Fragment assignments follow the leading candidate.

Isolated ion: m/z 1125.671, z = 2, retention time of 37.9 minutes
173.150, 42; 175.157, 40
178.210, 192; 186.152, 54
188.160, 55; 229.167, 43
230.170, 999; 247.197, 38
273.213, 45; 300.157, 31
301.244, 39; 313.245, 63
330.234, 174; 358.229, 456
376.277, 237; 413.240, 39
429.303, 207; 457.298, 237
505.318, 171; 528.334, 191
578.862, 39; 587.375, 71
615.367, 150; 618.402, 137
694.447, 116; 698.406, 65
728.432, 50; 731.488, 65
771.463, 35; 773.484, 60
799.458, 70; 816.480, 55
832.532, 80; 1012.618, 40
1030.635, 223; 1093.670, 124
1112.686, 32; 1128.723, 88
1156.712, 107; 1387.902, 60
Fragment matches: 376.277 y1 +K(+229.16) | 505.318 y2 +E | 618.402 y3 +I | 731.488 y4 +I | 832.532 y5 +T | 1030.635 y7 +PT | 1387.902 y8 +K(+229.16) | 694.447 y8 2+ | 358.229 b1 +(+229.16)-Q | 457.298 b2 +V | 528.334 b3 +A | 615.367 b4 +S | 1012.618 y7-H2O | 698.406 b5-CH4SO | 1156.712 b7-CH4SO | 330.234 a1 | 429.303 a2 | 587.375 a4 | 1093.670 p-CH4SO 2+ | 300.157 int. PTT | 413.240 int. PTTI | 230.170 whole tag
Peptide: (+229.16)-QVASM(+15.99)TK(+229.16)PTTIIEK(+229.16)
ID confidence: 99%
Lower-ranked matches: none
Mods: a TMT 6/10/11-plex tag on the N-terminus, oxidation on M5, a TMT 6/10/11-plex tag on K7 and a TMT 6/10/11-plex tag on K14
Elemental formula: C91[13C]12H179N20[15N]3O29S
Calculated monoisotopic mass: 2249.3273 Da
Backbone bonds with an ion: 11 of 13
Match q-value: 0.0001
Organism: Mus musculus
Order taken from the database: M5-T6, P8-T9

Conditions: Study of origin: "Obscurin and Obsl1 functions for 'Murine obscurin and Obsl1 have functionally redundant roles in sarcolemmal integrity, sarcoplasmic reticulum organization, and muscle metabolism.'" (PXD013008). Sample: Mus musculus. Conditions of this sample: run type: fraction series; material: soleus muscle. Protease used: trypsin. MS/MS on LTQ Orbitrap Elite, fragmentation by HCD.